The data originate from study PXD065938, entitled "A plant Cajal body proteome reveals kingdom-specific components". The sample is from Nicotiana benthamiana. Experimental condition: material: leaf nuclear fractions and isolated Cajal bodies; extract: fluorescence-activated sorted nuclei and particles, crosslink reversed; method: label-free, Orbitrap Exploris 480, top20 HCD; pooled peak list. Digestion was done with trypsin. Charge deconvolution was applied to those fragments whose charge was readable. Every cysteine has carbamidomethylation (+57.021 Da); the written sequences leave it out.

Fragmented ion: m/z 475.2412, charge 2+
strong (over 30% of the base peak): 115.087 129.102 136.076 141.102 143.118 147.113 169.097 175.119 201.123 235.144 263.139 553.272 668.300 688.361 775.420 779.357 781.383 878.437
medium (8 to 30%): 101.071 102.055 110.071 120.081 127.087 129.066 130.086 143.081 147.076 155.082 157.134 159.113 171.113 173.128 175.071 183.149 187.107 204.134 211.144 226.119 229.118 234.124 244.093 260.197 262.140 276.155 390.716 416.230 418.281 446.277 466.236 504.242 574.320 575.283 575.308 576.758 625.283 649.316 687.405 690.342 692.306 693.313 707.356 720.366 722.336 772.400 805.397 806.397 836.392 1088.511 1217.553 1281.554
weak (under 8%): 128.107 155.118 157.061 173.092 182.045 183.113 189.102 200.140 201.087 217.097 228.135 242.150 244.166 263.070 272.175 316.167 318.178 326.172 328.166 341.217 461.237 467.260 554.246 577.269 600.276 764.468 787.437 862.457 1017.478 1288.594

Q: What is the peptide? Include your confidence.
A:
- APLDSYQR [99%]

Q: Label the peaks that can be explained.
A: 175.119 [y1], 466.236 [y3], 553.272 [y4], 668.300 [y5], 781.383 [y6], 878.437 [y7], 169.097 [b2], 141.102 [a2], 326.172 [internal-PLD], 101.071 [immonium Q], 136.076 [immonium Y]